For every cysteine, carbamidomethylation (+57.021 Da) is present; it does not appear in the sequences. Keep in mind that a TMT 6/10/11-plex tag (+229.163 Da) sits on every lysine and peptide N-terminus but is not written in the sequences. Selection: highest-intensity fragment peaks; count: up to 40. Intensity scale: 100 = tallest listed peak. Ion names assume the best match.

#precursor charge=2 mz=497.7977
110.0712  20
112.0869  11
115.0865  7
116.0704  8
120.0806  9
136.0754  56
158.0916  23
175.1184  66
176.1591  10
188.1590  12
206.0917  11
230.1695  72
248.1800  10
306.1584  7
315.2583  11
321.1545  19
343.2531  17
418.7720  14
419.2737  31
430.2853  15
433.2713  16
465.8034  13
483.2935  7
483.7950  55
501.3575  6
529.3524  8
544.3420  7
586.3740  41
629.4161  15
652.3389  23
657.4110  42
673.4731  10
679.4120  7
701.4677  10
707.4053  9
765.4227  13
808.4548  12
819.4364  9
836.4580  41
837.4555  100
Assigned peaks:
175.12: y1 +R
652.34: y6
343.25: b1 +L
430.29: b2 +S
529.35: b3 +V
586.37: b4 +G
657.41: b5 +A
158.09: y1-NH3
321.15: y2-NH3
315.26: a1
501.36: a3
629.42: a5
112.09: Imm-R-NH3
136.08: Imm-Y
230.17: tag ion
Leading candidate: LSVGAYR - 0.99
Calculated mass: 993.5810 Da | Precursor error: -0.2 ppm | Intensity explained: 49% | Bond coverage: 6 of 6 | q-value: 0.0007 | From protein: Fibrinogen C-terminal domain-containing protein (NEMVEDRAFT_v1g90597, A7RR21) | Location: 166-172 | Species: Nematostella vectensis | Observed mass: 993.581 Da | Residues the ladder does not order: none

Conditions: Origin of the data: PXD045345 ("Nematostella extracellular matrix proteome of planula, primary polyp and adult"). The material is from Nematostella vectensis. Conditions of this sample: material: decellularized mesoglea (extracellular matrix). Cleaved with trypsin. MS instrument: Q Exactive.